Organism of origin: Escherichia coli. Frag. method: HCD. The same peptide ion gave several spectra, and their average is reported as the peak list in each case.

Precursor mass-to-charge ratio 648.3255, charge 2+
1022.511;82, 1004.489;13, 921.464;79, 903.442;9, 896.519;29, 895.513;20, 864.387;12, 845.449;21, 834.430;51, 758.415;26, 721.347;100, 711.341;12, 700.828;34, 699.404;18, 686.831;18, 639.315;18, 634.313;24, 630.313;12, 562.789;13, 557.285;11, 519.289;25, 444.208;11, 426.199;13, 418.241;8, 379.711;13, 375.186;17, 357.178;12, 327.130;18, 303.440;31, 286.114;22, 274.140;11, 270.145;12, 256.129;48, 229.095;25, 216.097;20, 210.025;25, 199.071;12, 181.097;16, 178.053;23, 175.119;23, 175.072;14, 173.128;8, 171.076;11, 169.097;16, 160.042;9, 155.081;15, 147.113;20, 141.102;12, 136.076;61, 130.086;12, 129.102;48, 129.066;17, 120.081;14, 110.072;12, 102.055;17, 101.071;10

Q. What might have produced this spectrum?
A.
#1 SSVTSLSDTAATR (confidence 99%)

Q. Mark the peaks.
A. 175.07 = b2, 175.12 = y1, 256.13 = b3-H2O, 274.14 = b3, 357.18 = b4-H2O, 375.19 = b4, 418.24 = y4, 444.21 = b5-H2O, 519.29 = y5, 634.31 = y6, 639.32 = p-H2O²⁺, 721.35 = y7, 834.43 = y8, 921.46 = y9, 1022.51 = y10

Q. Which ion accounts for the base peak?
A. Peak at m/z 721.347, assigned y7: the last 7 residues (SDTAATR), charge 1+.

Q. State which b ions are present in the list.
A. b2, b3 and b4.

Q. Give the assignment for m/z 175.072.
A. m/z 175.072 is b2: the first 2 residues (SS), charge 1+.

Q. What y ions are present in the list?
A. y1, y4, y5, y6, y7, y8, y9 and y10.